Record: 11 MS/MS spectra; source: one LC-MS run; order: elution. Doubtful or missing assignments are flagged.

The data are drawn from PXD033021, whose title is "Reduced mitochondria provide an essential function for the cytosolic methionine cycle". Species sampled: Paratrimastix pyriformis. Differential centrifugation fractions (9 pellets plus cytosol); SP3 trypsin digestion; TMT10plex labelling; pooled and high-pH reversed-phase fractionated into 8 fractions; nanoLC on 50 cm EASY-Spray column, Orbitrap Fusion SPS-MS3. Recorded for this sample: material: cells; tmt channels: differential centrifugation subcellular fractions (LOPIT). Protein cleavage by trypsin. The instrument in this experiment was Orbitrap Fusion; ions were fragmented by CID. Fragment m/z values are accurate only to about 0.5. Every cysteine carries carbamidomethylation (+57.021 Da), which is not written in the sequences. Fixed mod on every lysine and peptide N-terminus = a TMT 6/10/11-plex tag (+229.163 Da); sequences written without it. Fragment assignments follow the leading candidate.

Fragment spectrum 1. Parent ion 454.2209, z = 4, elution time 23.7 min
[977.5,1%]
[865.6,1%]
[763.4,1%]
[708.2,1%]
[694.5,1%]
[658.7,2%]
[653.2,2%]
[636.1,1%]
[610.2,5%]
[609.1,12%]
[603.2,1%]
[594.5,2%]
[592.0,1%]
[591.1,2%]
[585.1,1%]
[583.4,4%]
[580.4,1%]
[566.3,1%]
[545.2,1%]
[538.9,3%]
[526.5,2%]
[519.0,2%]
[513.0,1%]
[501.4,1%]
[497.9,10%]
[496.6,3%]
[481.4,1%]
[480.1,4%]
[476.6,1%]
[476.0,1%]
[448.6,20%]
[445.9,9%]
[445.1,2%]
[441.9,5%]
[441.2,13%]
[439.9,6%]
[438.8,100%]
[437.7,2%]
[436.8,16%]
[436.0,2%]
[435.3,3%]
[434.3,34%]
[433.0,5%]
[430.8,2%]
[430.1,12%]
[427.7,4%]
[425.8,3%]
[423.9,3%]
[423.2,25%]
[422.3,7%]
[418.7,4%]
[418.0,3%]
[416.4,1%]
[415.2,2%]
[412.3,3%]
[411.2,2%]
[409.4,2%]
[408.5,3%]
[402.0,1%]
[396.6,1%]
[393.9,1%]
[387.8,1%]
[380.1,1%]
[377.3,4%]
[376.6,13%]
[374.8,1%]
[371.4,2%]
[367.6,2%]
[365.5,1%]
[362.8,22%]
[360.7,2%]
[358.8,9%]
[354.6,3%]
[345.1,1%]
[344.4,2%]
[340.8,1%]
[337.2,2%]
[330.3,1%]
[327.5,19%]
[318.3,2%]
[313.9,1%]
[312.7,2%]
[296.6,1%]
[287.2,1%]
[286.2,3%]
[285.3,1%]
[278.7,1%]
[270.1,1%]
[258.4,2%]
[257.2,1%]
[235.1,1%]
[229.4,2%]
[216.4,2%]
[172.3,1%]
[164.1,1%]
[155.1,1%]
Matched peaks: no ion series assigned
Sequence: no confident match

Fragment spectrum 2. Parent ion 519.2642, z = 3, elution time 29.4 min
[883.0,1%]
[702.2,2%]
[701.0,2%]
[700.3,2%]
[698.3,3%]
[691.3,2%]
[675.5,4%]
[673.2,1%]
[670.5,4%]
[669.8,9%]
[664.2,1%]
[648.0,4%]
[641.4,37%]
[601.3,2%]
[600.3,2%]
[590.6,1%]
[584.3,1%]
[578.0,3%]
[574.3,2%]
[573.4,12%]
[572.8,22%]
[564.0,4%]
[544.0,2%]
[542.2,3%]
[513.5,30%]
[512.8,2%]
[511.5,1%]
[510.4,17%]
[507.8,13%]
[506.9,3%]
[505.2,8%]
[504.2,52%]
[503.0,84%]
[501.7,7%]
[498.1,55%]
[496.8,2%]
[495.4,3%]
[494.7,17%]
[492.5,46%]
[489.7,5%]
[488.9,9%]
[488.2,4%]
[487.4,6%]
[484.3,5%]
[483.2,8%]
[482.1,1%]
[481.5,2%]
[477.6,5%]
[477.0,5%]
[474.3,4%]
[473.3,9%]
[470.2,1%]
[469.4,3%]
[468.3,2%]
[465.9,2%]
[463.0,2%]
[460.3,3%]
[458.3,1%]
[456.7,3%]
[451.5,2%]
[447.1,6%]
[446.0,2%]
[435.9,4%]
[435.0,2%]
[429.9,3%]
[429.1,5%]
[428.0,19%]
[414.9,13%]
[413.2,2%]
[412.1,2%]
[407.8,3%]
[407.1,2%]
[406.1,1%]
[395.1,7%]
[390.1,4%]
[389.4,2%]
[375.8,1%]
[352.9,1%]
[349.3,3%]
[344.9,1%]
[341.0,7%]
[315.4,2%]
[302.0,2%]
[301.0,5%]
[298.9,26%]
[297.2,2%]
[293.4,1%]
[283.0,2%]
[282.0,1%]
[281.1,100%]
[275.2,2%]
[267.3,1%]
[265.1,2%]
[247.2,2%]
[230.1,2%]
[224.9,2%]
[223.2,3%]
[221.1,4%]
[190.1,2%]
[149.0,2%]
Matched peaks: no ion series assigned
Sequence: unassigned

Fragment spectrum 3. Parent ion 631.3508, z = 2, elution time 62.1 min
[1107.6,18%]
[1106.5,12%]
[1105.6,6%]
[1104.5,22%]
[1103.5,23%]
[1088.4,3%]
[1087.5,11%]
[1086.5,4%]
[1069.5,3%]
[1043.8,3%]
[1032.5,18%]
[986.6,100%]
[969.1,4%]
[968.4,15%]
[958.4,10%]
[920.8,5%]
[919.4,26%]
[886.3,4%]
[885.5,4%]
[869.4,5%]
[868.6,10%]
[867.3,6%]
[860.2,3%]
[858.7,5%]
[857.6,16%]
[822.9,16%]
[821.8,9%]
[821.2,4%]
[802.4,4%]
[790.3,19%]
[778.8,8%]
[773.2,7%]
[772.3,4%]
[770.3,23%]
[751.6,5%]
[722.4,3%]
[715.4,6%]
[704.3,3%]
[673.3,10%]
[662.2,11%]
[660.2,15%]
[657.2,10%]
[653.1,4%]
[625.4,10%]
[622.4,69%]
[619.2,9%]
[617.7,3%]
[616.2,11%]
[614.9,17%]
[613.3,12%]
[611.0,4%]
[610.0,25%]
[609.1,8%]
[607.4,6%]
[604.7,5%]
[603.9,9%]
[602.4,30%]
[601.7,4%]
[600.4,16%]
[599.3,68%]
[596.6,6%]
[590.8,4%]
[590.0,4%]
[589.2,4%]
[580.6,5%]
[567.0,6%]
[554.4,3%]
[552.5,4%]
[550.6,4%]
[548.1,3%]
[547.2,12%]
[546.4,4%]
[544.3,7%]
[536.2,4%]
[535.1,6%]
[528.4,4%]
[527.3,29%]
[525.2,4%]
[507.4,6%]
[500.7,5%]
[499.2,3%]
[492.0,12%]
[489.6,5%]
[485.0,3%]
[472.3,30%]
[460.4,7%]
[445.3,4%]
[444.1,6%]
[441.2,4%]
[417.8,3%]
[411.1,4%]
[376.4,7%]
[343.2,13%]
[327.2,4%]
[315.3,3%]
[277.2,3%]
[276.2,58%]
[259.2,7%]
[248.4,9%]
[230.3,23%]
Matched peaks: y2-NH3 = 259.2, y2 = 276.2, a1 = 315.3, b1 = 343.2, b2 = 472.3, precursor-H2O++ = 622.4, b4 = 657.2, y6 = 662.2, y7-H2O = 772.3, y7 = 790.3, b6 = 857.6, b6 iso1 = 858.7, y8 = 919.4, b7-H2O = 968.4, b7 = 986.6, b8-H2O = 1069.5, b8 = 1087.5, b8 iso1 = 1088.4
Sequence: LEQGLSETR
Conf.: 95%
Molecular formula: C50[13C]4H93N14[15N]O19
Calculated monoisotopic mass: 1260.6877 Da
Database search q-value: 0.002

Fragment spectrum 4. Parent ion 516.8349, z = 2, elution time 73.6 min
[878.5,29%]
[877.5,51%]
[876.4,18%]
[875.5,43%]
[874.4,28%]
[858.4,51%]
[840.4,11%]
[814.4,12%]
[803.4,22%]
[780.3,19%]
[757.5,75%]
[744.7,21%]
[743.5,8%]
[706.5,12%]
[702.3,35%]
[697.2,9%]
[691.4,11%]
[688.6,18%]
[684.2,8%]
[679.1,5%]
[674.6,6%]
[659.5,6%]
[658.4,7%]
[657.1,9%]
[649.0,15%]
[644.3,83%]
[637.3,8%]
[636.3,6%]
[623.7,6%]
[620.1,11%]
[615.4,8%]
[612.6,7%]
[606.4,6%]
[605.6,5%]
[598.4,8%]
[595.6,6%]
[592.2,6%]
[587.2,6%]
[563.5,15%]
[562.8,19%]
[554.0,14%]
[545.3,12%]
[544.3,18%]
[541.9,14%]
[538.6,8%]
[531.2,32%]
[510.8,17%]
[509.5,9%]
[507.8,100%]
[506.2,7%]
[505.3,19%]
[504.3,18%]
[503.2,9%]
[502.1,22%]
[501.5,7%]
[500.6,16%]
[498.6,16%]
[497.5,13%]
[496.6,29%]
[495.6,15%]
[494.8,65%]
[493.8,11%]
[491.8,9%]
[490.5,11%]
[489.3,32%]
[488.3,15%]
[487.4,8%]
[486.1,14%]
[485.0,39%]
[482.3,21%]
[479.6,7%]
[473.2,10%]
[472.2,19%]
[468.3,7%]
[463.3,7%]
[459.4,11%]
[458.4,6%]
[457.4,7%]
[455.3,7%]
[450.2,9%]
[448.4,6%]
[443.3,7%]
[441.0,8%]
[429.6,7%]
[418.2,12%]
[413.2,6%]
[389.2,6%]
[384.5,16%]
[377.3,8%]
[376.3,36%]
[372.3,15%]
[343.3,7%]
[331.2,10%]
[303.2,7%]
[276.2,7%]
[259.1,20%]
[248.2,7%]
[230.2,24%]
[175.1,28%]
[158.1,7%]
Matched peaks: y1 = 175.1, y2 = 276.2, a1 = 303.2, b1 = 331.2, y3 = 389.2, b2 = 418.2, y4 = 502.1, precursor-H2O++ = 507.8, b3 = 531.2, y5 = 615.4, b4 = 644.3, y6 = 702.3, b5 = 757.5, b6-H2O = 840.4, b6 = 858.4
Sequence: TSLIITR
Conf.: 85%
Molecular formula: C43[13C]4H86N11[15N]O13
Calculated monoisotopic mass: 1031.6542 Da
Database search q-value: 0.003

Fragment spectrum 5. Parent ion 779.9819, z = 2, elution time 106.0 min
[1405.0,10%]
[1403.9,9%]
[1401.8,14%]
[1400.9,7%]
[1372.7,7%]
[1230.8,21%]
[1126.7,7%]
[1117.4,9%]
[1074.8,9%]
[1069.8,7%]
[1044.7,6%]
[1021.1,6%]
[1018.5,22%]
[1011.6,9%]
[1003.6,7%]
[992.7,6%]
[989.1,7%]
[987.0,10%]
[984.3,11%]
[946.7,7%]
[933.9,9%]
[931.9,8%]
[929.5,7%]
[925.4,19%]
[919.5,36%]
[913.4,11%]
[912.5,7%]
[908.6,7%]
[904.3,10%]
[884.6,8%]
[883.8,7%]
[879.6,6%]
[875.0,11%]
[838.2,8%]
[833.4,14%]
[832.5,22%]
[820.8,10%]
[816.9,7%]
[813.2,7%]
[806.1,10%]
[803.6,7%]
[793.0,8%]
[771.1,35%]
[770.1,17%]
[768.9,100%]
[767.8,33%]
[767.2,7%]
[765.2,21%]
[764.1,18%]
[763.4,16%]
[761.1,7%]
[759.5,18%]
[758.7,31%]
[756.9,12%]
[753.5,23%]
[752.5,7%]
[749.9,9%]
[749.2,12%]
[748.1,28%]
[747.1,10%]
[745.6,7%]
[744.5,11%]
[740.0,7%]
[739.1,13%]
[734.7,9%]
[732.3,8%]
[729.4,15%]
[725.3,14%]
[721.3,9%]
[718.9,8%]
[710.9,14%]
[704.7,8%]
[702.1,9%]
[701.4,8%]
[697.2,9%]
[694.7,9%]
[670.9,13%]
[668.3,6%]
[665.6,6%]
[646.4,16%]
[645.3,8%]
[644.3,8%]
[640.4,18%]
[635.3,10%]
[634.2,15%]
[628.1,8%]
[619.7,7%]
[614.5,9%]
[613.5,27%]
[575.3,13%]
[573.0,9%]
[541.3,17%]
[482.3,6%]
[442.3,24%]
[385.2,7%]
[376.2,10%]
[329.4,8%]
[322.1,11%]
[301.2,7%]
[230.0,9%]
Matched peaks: no ion series assigned
Sequence: unknown

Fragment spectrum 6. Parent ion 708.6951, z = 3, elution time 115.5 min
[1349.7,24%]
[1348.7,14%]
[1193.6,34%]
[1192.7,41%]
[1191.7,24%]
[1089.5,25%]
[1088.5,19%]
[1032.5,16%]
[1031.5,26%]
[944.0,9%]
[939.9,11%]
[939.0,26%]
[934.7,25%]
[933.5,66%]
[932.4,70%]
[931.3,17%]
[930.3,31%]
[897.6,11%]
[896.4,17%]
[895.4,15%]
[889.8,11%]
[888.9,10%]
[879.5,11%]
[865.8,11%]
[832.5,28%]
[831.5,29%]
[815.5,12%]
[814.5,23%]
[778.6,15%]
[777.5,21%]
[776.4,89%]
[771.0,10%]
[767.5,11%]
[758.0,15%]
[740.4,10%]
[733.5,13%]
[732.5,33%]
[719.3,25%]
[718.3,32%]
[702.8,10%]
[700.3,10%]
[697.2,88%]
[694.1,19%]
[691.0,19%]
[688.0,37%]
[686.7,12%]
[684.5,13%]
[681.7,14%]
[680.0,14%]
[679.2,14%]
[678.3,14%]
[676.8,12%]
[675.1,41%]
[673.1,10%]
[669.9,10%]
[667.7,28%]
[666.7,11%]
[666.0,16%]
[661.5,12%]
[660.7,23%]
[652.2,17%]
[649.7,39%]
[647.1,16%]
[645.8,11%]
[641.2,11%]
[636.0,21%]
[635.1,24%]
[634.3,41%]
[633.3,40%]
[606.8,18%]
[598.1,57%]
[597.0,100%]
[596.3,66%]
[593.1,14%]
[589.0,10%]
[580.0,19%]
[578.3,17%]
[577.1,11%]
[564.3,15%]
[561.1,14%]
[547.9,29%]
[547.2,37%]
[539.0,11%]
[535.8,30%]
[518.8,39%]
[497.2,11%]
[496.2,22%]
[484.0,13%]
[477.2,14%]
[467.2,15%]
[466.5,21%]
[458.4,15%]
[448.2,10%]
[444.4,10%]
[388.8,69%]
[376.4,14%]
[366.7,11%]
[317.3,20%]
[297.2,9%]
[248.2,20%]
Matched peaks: y1 = 376.4, y5++ = 388.8, y2 = 477.2, y7++ = 518.8, b7-H2O++ = 535.8, y8++ = 547.2, y3 = 564.3, b9++ = 675.1, b4 = 767.5, y5 = 776.4, y5 iso1 = 777.5, b5 = 930.3, b5 iso1 = 931.3, b6 = 1031.5, b6 iso1 = 1032.5, b7 = 1088.5, b9 = 1348.7
Sequence: FDQFYTGPYPDSTK
Conf.: 99%
Molecular formula: C94[13C]8H144N18[15N]2O29
Calculated monoisotopic mass: 2123.0617 Da
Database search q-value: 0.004

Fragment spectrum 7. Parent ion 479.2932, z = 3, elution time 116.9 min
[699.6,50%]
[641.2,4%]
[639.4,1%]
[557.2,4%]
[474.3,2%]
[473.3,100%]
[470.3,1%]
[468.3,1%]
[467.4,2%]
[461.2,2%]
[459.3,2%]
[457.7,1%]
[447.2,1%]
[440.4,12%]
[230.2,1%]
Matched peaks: no ion series assigned
Sequence: unknown

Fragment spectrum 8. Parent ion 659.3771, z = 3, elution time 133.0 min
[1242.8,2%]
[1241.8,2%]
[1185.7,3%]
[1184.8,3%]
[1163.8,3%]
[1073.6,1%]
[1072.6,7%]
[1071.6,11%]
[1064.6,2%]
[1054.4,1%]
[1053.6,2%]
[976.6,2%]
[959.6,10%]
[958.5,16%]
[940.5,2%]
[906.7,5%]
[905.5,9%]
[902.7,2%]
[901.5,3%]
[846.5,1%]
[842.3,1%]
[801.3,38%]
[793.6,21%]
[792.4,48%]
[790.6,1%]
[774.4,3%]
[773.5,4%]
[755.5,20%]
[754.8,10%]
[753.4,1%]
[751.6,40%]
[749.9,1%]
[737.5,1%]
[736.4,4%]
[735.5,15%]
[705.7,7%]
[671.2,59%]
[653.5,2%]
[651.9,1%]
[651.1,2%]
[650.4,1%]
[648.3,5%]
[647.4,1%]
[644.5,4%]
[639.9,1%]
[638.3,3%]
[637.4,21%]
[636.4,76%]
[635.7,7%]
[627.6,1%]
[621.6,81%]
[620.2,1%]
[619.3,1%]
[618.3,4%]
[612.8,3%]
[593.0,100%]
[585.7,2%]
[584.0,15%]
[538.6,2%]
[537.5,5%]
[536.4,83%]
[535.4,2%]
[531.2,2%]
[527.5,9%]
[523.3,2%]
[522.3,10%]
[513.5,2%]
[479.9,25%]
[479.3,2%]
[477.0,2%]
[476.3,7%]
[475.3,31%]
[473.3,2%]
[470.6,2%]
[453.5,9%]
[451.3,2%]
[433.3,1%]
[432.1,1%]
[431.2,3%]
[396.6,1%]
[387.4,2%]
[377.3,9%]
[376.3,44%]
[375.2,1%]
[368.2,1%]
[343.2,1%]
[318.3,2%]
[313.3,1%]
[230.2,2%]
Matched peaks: no ion series assigned
Sequence: no reliable match

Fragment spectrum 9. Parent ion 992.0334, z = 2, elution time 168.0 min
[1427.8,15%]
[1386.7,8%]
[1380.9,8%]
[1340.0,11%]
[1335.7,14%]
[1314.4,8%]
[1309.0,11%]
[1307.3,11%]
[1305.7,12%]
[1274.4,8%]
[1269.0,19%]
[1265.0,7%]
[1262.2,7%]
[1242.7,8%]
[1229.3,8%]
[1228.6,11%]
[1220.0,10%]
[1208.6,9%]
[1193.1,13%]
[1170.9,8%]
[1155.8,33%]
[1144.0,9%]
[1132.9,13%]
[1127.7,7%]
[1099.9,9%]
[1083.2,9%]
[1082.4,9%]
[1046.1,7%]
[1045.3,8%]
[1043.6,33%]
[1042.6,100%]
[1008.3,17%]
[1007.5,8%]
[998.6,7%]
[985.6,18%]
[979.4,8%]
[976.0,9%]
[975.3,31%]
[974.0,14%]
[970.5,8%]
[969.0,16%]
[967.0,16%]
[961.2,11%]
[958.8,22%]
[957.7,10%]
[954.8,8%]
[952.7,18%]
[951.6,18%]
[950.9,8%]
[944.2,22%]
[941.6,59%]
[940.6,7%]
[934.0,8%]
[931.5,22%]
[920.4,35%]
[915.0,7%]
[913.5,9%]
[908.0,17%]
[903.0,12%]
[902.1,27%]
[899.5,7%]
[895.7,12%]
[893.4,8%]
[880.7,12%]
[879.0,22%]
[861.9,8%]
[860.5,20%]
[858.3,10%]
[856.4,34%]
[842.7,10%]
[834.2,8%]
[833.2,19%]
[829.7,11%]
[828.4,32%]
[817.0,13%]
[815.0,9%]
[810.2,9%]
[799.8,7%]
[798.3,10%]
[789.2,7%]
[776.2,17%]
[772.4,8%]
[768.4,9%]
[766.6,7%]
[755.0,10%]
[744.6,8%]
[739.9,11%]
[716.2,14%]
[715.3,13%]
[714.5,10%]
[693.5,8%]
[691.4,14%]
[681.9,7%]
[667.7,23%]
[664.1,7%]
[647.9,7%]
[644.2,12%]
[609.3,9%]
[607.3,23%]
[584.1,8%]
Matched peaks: no ion series assigned
Sequence: unidentified

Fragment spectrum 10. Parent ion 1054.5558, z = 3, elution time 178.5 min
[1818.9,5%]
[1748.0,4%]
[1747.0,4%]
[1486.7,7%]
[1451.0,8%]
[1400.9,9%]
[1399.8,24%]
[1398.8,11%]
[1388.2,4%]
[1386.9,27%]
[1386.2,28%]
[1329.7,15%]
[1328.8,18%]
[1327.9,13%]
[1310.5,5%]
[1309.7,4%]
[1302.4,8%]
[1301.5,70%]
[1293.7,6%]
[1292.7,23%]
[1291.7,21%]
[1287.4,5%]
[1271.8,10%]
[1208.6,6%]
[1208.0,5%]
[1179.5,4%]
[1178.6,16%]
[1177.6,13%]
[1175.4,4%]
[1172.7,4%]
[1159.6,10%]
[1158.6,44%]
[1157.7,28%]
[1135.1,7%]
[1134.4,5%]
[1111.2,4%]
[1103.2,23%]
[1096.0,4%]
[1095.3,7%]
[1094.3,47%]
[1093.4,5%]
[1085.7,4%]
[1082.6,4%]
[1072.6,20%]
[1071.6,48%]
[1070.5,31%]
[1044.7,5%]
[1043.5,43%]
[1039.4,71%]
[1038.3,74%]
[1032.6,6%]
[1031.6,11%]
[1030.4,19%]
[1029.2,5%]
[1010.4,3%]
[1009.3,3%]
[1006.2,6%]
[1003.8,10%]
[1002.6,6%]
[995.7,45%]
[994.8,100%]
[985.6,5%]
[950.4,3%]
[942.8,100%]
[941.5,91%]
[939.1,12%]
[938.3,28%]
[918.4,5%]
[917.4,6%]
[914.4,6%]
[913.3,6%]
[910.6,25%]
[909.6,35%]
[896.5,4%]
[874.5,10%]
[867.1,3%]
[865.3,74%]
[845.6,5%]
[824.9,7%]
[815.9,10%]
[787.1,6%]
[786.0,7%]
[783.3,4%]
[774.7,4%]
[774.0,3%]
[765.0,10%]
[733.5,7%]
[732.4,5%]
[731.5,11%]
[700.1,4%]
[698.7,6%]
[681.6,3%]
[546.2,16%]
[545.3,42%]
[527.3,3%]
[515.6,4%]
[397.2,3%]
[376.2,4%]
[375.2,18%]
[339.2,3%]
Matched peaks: no ion series assigned
Sequence: unknown

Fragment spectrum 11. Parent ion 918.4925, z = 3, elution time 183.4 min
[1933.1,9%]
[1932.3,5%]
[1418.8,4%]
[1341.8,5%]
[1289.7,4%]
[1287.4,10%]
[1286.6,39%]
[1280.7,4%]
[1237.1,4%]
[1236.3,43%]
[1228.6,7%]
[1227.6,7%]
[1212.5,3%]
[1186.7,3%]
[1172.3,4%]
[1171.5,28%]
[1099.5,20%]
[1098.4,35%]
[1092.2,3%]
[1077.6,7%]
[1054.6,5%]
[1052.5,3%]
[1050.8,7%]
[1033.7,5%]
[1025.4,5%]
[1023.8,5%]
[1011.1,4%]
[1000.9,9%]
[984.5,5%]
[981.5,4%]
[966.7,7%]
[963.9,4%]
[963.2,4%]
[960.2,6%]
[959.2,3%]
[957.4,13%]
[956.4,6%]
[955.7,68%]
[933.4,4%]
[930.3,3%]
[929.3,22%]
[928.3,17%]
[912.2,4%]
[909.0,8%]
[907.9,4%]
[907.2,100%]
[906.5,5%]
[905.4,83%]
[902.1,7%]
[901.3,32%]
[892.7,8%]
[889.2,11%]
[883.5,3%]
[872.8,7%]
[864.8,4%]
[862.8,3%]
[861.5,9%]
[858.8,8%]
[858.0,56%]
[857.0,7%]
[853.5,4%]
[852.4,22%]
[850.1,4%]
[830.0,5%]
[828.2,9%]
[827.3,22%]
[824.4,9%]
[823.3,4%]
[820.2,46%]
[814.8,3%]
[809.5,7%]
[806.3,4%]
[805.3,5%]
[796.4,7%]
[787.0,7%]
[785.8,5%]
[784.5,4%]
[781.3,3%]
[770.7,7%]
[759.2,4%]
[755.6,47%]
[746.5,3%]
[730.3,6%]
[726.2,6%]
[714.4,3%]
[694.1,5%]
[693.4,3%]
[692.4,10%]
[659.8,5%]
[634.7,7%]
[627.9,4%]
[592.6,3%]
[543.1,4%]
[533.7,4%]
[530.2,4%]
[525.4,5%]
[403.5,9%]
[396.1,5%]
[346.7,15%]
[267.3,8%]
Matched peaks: no ion series assigned
Sequence: unknown